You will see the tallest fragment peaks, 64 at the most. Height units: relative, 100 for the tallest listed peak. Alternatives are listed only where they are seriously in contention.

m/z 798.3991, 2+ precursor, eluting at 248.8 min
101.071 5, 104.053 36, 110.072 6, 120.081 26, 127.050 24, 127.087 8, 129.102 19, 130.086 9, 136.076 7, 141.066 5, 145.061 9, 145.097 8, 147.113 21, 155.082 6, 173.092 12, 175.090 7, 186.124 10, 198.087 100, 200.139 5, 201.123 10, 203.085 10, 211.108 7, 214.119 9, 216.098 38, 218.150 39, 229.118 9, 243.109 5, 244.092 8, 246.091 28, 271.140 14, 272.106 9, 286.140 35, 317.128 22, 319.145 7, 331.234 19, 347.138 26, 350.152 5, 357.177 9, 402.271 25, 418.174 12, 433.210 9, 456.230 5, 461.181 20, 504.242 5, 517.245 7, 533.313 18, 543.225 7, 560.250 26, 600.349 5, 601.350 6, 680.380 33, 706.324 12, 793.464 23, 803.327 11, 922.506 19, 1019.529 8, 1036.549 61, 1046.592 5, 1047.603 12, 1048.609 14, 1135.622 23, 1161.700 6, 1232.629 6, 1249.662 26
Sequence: (carb)-TAMNVNEIFMAIAK - high, 99%
Modified residues: carbamylation on the N-terminus | Molecular formula: C69H114N18O21S2 | Calculated monoisotopic mass: 1594.7847 Da | Matched intensity: 75% | Bonds covered: 13 of 13 | From protein: Ras-related protein Rab-5C (RAB5C, P51148) | Order not shown by the fragments: none
Fragment annotation:
198.09 b2-H2O
1036.55 y9
218.15 y2
216.10 b2
104.05 M immonium
680.38 y6
246.09 MN internal
560.25 b5
1249.66 y11
347.14 b3
120.08 F immonium
402.27 y4
793.46 y7
1135.62 y10
317.13 AMN internal
147.11 y1
461.18 b4
129.10 y1-H2O
331.23 y3
922.51 y8
533.31 y5
186.12 NV-CO internal
203.09 AM internal
201.12 y2-NH3
214.12 NV internal
145.06 b1
130.09 y1-NH3
357.18 NEI internal
1019.53 y9-NH3
244.09 NE internal
319.15 a3
175.09 AM-CO internal
543.23 b5-NH3
1232.63 y11-NH3
504.24 NEIF internal
350.15 FMA internal
200.14 y2-H2O

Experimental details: The biological source of the sample is Homo sapiens. Recorded for this sample: material: cell line; strain: KURAMOCHI. Proteolytic enzyme: trypsin. Dissociation method: HCD.